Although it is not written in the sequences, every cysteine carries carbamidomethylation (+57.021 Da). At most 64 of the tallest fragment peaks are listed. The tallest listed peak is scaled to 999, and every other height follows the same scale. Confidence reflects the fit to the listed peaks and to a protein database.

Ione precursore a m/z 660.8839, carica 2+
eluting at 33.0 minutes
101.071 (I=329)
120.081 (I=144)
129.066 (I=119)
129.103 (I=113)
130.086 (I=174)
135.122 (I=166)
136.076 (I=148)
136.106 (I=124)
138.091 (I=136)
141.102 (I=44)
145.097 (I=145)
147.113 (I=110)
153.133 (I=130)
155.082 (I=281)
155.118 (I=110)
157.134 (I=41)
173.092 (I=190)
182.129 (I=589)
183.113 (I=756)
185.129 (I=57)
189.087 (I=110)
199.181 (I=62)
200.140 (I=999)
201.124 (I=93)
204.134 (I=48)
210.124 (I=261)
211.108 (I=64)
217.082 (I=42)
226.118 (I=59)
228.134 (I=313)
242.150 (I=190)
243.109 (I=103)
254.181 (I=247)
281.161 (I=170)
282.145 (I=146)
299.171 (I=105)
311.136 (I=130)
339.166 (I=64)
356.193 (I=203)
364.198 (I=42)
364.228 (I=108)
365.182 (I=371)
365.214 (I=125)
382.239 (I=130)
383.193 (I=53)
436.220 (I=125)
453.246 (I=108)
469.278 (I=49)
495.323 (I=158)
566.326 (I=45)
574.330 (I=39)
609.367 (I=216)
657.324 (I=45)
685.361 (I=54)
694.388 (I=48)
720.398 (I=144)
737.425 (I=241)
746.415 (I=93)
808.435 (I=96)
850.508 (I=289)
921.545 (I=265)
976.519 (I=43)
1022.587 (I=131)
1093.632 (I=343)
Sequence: QVATALQNLQTK[Label:13C(6)] [99%]
Elemental formula: C50[13C]6H99N17O19
Precursor mass error: +2.1 ppm
Explained intensity: 64%
Cleavages seen: 10 of 11
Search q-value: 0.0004
Protein: Vinculin (Vcl, Q64727)
Location: 465-476
Measured neutral mass: 1319.753 Da
Residues the ladder does not order: Q1-V2
Matched peaks:
ion	m/z
a1	101.071
y1-H2O	135.122
y1-NH3	136.106
internal AT-CO	145.097
y1	153.133
internal AT-H2O	155.082
internal AL-CO	157.134
internal AT	173.092
internal AL	185.129
a2	200.140
b2-H2O	210.124
b2-NH3	211.108
b2	228.134
internal LQ	242.150
internal QN	243.109
y2	254.181
b3-H2O	281.161
b3-NH3	282.145
b3	299.171
internal LQN	356.193
y3-H2O	364.228
y3-NH3	365.214
y3	382.239
b4-NH3	383.193
b5-H2O	453.246
internal LQNL	469.278
y4	495.323
b6-H2O	566.326
y5	609.367
b7-H2O	694.388
y6-NH3	720.398
y6	737.425
b8-H2O	808.435
y7	850.508
y8	921.545
y9	1022.587
y10	1093.632

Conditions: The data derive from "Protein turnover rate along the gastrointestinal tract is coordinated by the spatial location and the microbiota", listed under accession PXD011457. Sample organism: Mus musculus. Sample conditions: treatment: germ-free. Peptides were produced with trypsin as the protease. Peptide fragmentation: HCD.